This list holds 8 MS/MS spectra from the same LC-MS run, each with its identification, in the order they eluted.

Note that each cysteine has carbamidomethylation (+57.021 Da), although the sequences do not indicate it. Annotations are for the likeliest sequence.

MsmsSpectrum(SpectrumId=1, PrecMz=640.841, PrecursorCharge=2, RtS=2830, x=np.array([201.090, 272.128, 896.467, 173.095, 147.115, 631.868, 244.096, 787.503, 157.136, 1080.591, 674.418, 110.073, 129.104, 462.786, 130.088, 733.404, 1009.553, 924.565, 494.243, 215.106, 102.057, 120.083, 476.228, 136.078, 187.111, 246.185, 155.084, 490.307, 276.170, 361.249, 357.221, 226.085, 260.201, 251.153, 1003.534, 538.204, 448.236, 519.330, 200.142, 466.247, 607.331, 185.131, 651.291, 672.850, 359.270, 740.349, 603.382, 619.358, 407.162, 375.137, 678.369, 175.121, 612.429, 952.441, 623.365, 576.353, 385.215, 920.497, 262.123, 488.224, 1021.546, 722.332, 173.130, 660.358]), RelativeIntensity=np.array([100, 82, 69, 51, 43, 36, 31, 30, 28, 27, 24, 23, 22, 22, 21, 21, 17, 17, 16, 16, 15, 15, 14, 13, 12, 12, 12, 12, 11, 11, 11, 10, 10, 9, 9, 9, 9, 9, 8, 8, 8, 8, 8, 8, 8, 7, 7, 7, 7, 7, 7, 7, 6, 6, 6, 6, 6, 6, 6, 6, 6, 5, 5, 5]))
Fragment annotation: y1 +K at 147.12; y2 +V at 246.19; y3 +I at 359.27; y5 +EM at 619.36; y6 +N at 733.40; y7 +Y at 896.47; y8 +I at 1009.55; y9 +A at 1080.59; b2 +AE at 201.09; b3 +A at 272.13; b4 +I at 385.22; y1-H2O at 129.10; y1-NH3 at 130.09; a2 at 173.10; a4 at 357.22; internal-AI-CO at 157.14; internal-AI at 185.13; internal-NEM at 375.14; internal-YNE at 407.16; internal-NEMI at 488.22; internal-YNEM at 538.20; immonium E at 102.06; immonium Y at 136.08
Putative IDs:
1. AEAIYNEMIVK (confident)
Explained intensity: 55%
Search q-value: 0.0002
Precursor neutral mass: 1279.667 Da
Probable second peptide in the scan: ENLHLALETLK [z=2] - b2 at 244.10; y2 at 260.20; y3 at 361.25; b4 at 494.24; y5 at 603.38; b5 at 607.33; y6 at 674.42; b6 at 678.37; y7 at 787.50; b8 at 920.50; y8 at 924.57; b9 at 1021.55

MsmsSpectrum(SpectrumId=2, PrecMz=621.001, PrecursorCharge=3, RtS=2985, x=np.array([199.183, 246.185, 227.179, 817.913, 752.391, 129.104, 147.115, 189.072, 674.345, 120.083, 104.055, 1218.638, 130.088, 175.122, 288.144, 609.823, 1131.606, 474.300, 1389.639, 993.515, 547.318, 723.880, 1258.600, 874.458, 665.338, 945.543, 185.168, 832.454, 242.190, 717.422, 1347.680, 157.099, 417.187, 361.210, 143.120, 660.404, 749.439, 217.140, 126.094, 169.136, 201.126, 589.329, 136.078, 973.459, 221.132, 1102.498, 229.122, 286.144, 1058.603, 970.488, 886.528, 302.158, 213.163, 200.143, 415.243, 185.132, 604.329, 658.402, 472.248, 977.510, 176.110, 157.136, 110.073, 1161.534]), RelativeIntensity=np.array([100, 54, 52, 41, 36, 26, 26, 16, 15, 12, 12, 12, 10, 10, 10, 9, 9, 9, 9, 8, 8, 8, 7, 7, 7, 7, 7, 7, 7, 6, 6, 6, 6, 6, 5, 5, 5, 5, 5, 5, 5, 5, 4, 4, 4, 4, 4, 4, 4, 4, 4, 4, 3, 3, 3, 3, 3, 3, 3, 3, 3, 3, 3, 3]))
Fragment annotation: y1 +K at 147.12; y2 +V at 246.19; y3 +D at 361.21; y4 +I at 474.30; y5 +D at 589.33; y6 +K at 717.42; y7 +D at 832.45; y8 +I at 945.54; y10 +GE at 1131.61; y11 +S at 1218.64; y11++ at 609.82; y12 +E at 1347.68; y12++ at 674.35; y13++ +V at 723.88; y14++ +G at 752.39; y15++ +M at 817.91; y16++ +L at 874.46; b2 +LL at 227.18; b4 +MG at 415.24; y1-H2O at 129.10; y1-NH3 at 130.09; y12-H2O++ at 665.34; a2 at 199.18; internal-GV at 157.10; internal-MG at 189.07; internal-VE-CO at 201.13; internal-VE at 229.12; internal-GVE at 286.14; internal-MGV at 288.14; internal-LMG at 302.16; internal-MGVE at 417.19; internal-IDKD at 472.25; immonium M at 104.06
Putative IDs:
1. LLMGVESGEIDKDIDVK (confident)
Explained intensity: 77%
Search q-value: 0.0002
Protein: TetR/AcrR family transcriptional regulator (CNY62_03595, A0A1D2K1L3)
Precursor neutral mass: 1859.981 Da

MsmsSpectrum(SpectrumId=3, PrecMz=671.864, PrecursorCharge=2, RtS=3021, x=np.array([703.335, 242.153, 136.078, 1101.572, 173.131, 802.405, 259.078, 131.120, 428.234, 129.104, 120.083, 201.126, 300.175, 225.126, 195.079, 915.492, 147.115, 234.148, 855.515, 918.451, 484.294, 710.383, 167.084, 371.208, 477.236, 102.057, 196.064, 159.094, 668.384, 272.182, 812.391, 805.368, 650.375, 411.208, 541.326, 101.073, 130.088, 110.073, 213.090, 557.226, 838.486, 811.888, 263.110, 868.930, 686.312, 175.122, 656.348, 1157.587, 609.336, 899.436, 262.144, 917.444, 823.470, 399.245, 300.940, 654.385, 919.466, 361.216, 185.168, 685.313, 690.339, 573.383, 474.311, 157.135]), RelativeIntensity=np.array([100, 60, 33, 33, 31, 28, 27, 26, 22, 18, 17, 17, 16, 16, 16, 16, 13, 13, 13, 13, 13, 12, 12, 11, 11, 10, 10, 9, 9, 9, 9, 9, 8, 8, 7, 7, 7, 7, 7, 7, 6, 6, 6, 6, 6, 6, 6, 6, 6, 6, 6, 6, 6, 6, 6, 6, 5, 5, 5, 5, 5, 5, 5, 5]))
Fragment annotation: y1 +K at 147.12; y4 +SNE at 477.24; y6 +PE at 703.34; y7 +V at 802.41; y8 +L at 915.49; y9 +W at 1101.57; b2 +LQ at 242.15; b3 +W at 428.23; b4 +L at 541.33; y1-H2O at 129.10; y1-NH3 at 130.09; y6-NH3 at 686.31; b2-NH3 at 225.13; b3-NH3 at 411.21; internal-WLV at 399.25; internal-PESNE at 557.23; immonium Q at 101.07; immonium E at 102.06; immonium W at 159.09
Putative IDs:
1. LQWLVPESNEK (confident)
Explained intensity: 45%
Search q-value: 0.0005
Protein: Putative transcriptional regulatorCro/CI family (BTBSAS_10139, A0A1D2LEF7)
Precursor neutral mass: 1341.713 Da

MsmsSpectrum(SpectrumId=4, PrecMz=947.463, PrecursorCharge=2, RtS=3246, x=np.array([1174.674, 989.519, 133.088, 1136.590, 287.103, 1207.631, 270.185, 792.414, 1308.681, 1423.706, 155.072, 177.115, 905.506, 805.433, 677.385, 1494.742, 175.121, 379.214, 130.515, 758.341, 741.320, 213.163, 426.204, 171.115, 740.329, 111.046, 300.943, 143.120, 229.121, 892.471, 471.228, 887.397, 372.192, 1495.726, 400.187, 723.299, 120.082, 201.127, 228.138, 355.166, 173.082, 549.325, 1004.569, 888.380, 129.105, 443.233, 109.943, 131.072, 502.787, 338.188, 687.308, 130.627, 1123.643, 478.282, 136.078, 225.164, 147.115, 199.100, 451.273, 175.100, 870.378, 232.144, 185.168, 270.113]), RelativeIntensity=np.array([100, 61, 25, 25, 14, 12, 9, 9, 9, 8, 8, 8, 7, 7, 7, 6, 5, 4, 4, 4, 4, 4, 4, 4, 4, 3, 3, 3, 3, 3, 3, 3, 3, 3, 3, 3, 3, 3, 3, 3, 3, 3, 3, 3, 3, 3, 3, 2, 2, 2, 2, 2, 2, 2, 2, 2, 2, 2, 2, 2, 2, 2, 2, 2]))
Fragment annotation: y1 +R at 175.12; y2 +Y at 338.19; y3 +L at 451.27; y6 +PQE at 805.43; y7 +S at 892.47; y8 +P at 989.52; y9 +F at 1136.59; y10 +A at 1207.63; y11 +T at 1308.68; y12 +D at 1423.71; y13 +A at 1494.74; b3 +GND at 287.10; b4 +L at 400.19; b5 +A at 471.23; b7 +DT at 687.31; b8 +A at 758.34; b8-H2O at 740.33; b8-NH3 at 741.32; b9-H2O at 887.40; b9-NH3 at 888.38; a4 at 372.19; a5 at 443.23; internal-DL-CO at 201.13; internal-DL at 229.12; internal-PQE at 355.17; immonium F at 120.08; immonium Y at 136.08
Putative IDs:
1. GNDLADTAFPSPQELYR (confident)
Explained intensity: 44%
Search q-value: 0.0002
Protein: beta-N-acetylhexosaminidase (CNY62_00435, A0A1D2LK72)
Precursor neutral mass: 1892.911 Da

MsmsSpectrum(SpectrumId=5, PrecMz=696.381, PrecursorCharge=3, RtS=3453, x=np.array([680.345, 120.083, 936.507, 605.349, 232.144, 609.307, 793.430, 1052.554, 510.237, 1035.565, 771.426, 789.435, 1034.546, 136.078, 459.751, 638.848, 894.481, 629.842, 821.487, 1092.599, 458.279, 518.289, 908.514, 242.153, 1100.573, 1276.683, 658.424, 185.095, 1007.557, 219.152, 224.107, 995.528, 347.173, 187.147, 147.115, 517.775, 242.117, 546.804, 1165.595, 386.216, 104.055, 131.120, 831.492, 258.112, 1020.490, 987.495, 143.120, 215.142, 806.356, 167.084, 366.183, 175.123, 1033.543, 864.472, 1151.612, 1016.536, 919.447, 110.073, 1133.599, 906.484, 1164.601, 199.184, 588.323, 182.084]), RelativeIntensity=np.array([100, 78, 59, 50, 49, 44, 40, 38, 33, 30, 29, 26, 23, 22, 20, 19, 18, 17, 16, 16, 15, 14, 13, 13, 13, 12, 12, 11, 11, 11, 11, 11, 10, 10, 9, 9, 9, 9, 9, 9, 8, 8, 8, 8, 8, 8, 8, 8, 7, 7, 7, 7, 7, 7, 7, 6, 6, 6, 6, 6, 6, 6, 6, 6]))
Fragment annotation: y1 +R at 175.12; y2 +G at 232.14; y3 +D at 347.17; y4 +Y at 510.24; y5 +V at 609.31; y6 +A at 680.35; y7 +I at 793.43; y8 +T at 894.48; y9 +T at 995.53; y10 +G at 1052.55; y11 +V at 1151.61; b4 at 458.28; b5 +F at 605.35; b7 +PS at 789.44; b8 +F at 936.51; b9++ +V at 518.29; b10 +G at 1092.60; b10++ at 546.80; y10-H2O at 1034.55; y10-H2O++ at 517.78; b5-NH3 at 588.32; b7-H2O at 771.43; b7-H2O++ at 386.22; b8-H2O++ at 459.75; b12-H2O at 1276.68; b12-H2O++ at 638.85; a8 at 908.51; internal-PS-H2O at 167.08; internal-PS at 185.10; internal-TI-CO at 187.15; internal-TI at 215.14; immonium F at 120.08; immonium Y at 136.08
Putative IDs:
1. RSTIFPSFVGTTIAVYDGR (confident)
Explained intensity: 74%
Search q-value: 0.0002
Protein: Small ribosomal subunit protein uS19 (rpsS, A0A1D2LH67)
Precursor neutral mass: 2086.121 Da

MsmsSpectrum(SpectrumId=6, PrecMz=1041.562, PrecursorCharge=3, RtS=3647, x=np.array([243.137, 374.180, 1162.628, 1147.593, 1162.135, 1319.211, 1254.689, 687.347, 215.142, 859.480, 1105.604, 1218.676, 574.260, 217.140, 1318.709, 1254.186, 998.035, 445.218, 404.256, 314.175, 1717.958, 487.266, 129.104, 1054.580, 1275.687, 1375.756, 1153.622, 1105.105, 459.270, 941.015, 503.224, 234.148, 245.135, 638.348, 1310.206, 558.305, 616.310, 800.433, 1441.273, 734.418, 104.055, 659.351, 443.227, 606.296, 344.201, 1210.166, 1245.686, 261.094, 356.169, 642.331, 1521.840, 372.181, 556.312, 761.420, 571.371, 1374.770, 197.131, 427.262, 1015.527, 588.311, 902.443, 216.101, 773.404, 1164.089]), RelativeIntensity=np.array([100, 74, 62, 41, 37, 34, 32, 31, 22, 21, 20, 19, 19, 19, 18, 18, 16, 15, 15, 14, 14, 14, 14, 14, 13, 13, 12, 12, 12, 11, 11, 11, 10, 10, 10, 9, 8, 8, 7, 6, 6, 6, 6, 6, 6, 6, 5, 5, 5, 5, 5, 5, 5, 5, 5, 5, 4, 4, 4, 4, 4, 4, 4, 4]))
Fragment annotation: y2 +SK at 234.15; y4 +GI at 404.26; y8 at 734.42; y12 at 1147.59; y13 +K at 1275.69; y13++ at 638.35; y14 +V at 1374.77; y15 +F at 1521.84; y15++ at 761.42; y17 +PV at 1717.96; y17++ at 859.48; y18++ +Y at 941.02; y19++ +N at 998.04; y20++ +L at 1054.58; y21++ +T at 1105.11; y22++ +N at 1162.14; y23++ +I at 1218.68; y24++ +A at 1254.19; y25++ +E at 1318.71; b2 +LE at 243.14; b3 +M at 374.18; b4 +I at 487.27; b5 +E at 616.31; b6 +A at 687.35; b7 +I at 800.43; b9 +NT at 1015.53; y1-H2O at 129.10; y22-NH3++ at 1153.62; y23-NH3++ at 1210.17; y25-NH3++ at 1310.21; b3-H2O at 356.17; a2 at 215.14; a4 at 459.27; a5 at 588.31; a6 at 659.35; internal-PV at 197.13; internal-NT at 216.10; internal-MI-CO at 217.14; internal-MI at 245.14; internal-EM at 261.09; internal-IEA at 314.18; internal-PVF at 344.20; internal-IEAI at 427.26; internal-MIEA at 445.22; internal-EMIE at 503.22; internal-PVFVK at 571.37; immonium M at 104.06; y21++ isotope at 1105.60; y22++ isotope at 1162.63; y24++ isotope at 1254.69; y25++ isotope at 1319.21
Putative IDs:
1. LEMIEAINTLNYPVFVKPANMGSSVGISK (confident)
Explained intensity: 91%
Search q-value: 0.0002
Protein: D-alanine--D-alanine ligase (ddl, A0A1D2KKK7)
Precursor neutral mass: 3121.664 Da

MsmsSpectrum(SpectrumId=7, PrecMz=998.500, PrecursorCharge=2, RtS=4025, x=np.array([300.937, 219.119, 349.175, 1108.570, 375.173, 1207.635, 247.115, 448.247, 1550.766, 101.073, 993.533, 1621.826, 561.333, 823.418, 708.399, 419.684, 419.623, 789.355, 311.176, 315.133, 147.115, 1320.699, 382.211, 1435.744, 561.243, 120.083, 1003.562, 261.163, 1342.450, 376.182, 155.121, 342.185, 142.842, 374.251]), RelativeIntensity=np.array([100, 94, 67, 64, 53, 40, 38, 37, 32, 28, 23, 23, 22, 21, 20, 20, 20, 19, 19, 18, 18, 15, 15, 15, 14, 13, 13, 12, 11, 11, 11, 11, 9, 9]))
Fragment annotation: y1 +K at 147.12; y3 +SD at 349.18; y4 +V at 448.25; y5 +L at 561.33; y6 +F at 708.40; y7 +D at 823.42; y9 +AV at 993.53; y10 +D at 1108.57; y11 +V at 1207.64; y12 +L at 1320.70; y13 +D at 1435.74; y14 +D at 1550.77; y15 +A at 1621.83; b2 +M[Oxidation]V at 247.12; b3 +Q at 375.17; b5 +AD at 561.24; b7 +DL at 789.36; b3-CH4SO at 311.18; b4-CH4SO at 382.21; a2 at 219.12; internal-FL at 261.16; internal-QAD at 315.13; immonium Q at 101.07; immonium F at 120.08
Putative IDs:
1. M[Oxidation]VQADDLVDAVDFLVSDK (confident)
Explained intensity: 77%
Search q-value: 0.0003
Protein: Enoyl-[acyl-carrier-protein] reductase FabL (CNY62_10305, A0A1D2KIT2)
Precursor neutral mass: 1994.985 Da

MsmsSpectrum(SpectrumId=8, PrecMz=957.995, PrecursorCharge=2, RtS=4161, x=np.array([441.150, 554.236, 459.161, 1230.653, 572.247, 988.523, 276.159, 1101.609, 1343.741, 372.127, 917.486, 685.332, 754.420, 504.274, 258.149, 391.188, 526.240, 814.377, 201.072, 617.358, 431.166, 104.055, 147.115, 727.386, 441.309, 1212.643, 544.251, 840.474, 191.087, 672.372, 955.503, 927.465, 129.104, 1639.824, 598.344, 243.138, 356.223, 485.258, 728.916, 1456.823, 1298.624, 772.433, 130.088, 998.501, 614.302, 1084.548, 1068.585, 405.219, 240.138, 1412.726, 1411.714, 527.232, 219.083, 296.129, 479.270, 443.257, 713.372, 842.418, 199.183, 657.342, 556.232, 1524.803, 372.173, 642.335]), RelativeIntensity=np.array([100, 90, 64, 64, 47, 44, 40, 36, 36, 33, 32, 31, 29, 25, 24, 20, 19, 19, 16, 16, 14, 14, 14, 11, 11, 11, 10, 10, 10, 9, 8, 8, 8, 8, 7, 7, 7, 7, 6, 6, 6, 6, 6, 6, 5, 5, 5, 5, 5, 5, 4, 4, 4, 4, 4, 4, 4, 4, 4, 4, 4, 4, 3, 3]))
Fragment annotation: y1 +K at 147.12; y2 +E at 276.16; y3 +D at 391.19; y4 +L at 504.27; y5 +I at 617.36; y6 +H at 754.42; y7 +Y at 917.49; y8 +A at 988.52; y9 +L at 1101.61; y10 +E at 1230.65; y11 +I at 1343.74; y11++ at 672.37; y12 +L at 1456.82; y12++ at 728.92; y13++ +S at 772.43; b3 +[Gln->pyro-Glu]-QEM at 372.13; b4 +S at 459.16; b5 +L at 572.25; b6 +I at 685.33; b7 +E at 814.38; b8 +L at 927.47; b9 +A at 998.50; b11 +YH at 1298.62; b12 +I at 1411.71; b13 +L at 1524.80; b14 +D at 1639.82; y1-H2O at 129.10; y1-NH3 at 130.09; y2-H2O at 258.15; y10-H2O at 1212.64; b4-H2O at 441.15; b5-H2O at 554.24; a4 at 431.17; a5 at 544.25; internal-MS-CO at 191.09; internal-MS-H2O at 201.07; internal-MS at 219.08; internal-IE at 243.14; internal-LIE at 356.22; internal-AYH at 372.17; internal-SLIE at 443.26; internal-HILD at 479.27; internal-LAYH at 485.26; immonium M at 104.06; b12 isotope at 1412.73
Putative IDs:
1. [Gln->pyro-Glu]-QEMSLIELAYHILDEK (confident)
Explained intensity: 89%
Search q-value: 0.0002
Protein: Probable DNA-directed RNA polymerase subunit delta (rpoE, A0A1D2LST6)
Precursor neutral mass: 1913.975 Da

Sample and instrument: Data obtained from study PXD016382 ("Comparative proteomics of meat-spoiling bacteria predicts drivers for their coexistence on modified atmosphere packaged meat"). Protease for the digest: trypsin. Fragmentation by HCD; spectra measured on Q Exactive HF-X.